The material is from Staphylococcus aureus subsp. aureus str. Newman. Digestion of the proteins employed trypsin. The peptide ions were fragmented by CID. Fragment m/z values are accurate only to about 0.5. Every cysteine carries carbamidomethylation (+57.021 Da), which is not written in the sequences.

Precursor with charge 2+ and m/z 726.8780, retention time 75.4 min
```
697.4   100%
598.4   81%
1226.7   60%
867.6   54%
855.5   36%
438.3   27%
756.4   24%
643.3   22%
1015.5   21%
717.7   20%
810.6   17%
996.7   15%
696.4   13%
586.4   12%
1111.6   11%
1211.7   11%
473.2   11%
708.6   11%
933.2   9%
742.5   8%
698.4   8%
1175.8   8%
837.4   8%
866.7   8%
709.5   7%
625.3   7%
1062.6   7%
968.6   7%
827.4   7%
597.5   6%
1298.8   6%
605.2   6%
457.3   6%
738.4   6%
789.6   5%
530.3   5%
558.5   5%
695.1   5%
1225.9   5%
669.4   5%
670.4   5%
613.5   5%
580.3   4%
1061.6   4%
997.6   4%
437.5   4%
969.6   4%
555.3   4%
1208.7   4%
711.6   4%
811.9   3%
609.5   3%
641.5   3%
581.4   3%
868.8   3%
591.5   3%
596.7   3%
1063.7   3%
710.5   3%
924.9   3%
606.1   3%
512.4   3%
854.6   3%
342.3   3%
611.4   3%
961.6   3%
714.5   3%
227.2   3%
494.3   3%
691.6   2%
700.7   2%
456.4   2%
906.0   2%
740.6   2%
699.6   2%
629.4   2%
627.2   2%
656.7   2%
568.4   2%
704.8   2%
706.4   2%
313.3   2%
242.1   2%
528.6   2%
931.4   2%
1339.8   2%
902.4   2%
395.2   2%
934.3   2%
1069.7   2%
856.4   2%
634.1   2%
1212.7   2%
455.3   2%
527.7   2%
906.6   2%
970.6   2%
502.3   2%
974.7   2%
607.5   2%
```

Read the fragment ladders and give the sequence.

Neutral precursor mass: 1451.741 Da, from m/z 726.8780 at charge 2+.

y series (read from the C-terminus; start 19.018, water plus a proton):
y? 438.3: +419.3 = a stretch that the mass alone does not identify
y? 598.4: +160.1 = C(+57.02)
y? 697.4: +99.0 = V
y? 810.6: +113.2 = L/I
y? 867.6: +57.0 = G
y? 996.7: +129.1 = E
y? 1111.6: +114.9 = D
y? 1226.7: +115.1 = D
y? 1339.8: +113.1 = L/I
Subtract the last y ion from the whole peptide (MH+): 112.9 = L/I

The b-ion series, read from the N-terminus, with a start of 1.007 (one proton):
b2 227.2: +226.2 = a mass that would fit E + P, or L/I + L/I
b3 342.3: +115.1 = D
b4 457.3: +115.0 = D
b5 586.4: +129.1 = E
b6 643.3: +56.9 = G
b7 756.4: +113.1 = L/I
b8 855.5: +99.1 = V
b9 1015.5: +160.0 = C(+57.02)
b11 1211.7: +196.2 = a mass that would fit P + V
b12 1298.8: +87.1 = S
Remainder from the last b ion to MH+ minus water: 135.9 = a stretch that the mass alone does not identify

These singly charged ions give only part of the sequence: LLDDEGLVC(196.2 Da)S(135.9 Da). Any L could be I.

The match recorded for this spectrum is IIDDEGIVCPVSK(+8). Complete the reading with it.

Gap 196.2 -> PV (196.121)
Gap 135.9 -> K(+8) (136.109)
Its calculated mass is 1451.742 Da, and the precursor gives 1451.741.

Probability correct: 99%
Marked peaks:
438.3  y4
598.4  y5
697.4  y6
810.6  y7
867.6  y8
996.7  y9
1111.6  y10
1226.7  y11
1339.8  y12
227.2  b2
342.3  b3
457.3  b4
586.4  b5
643.3  b6
756.4  b7
855.5  b8
1015.5  b9
1211.7  b11
1298.8  b12
580.3  y5-H2O
1208.7  y11-H2O
625.3  b6-H2O
738.4  b7-H2O
837.4  b8-H2O
717.7  parent-H2O 2+
698.4  y6 iso1
856.4  b8 iso1
868.8  y8 iso1
1212.7  b11 iso1